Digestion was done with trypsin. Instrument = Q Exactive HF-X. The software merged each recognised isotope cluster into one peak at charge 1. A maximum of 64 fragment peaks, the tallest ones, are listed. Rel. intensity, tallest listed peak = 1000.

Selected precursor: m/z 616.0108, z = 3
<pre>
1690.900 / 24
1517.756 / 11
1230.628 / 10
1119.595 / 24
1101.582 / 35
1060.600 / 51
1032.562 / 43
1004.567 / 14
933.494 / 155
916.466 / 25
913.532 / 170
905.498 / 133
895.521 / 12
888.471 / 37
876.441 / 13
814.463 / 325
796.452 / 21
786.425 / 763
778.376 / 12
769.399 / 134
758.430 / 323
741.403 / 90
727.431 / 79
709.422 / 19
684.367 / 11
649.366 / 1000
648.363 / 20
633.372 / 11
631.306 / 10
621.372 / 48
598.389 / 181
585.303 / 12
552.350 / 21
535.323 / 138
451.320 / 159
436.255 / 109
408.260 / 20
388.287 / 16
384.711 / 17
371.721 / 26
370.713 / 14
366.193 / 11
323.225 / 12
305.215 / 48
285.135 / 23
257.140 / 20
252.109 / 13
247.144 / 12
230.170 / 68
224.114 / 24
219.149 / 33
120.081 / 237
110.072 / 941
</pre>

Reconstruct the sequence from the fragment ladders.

The precursor at m/z 616.0108, charge 3+, has a neutral mass of 1845.011 Da.

y ions in order from the C-terminus, measured from water plus a proton (19.018):
y1 451.320: +432.302 = K(+304.21)
y2 598.389: +147.069 = F
y3 727.431: +129.042 = E
y4 814.463: +87.032 = S
y5 913.532: +99.069 = V
y6 1060.600: +147.068 = F
Whole peptide (MH+) minus the last y ion: 785.42 = an open gap

b series from the N-terminal end, starting value H+ (1.007):
b1 436.255: +435.248 = M with the terminal +304.21
b2 535.323: +99.068 = V
b3 649.366: +114.043 = N
b4 786.425: +137.059 = H
b5 933.494: +147.069 = F
b6 1032.562: +99.068 = V
b7 1119.595: +87.033 = S
Between the last b ion and the whole peptide (MH+ - H2O): 708.41 = an open gap

The matched peptide reads [TMTpro]-MVNHFVSEFK[TMTpro] and has a calculated mass of 1845.010 Da.

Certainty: 99%
Fragment matches: 649.366: b3, 110.072: imm. H, 786.425: b4, 814.463: y4, 758.430: a4, 120.081: imm. F, 598.389: y2, 913.532: y5, 451.320: y1, 933.494: b5, 535.323: b2, 769.399: b4-17, 905.498: a5, 436.255: b1, 727.431: y3, 1060.600: y6, 305.215: cleaved tag, 621.372: a3, 1032.562: b6, 1101.582: b7-18, 219.149: int(FV-28), 916.466: b5-17, 224.114: int(NH-28), 1119.595: b7, 285.135: int(HF), 796.452: y4-18, 408.260: a1, 257.140: int(HF-28), 709.422: y3-18, 384.711: b4-18^2, 1004.567: a6, 252.109: int(NH), 895.521: y5-18, 247.144: int(FV), 1230.628: b8-18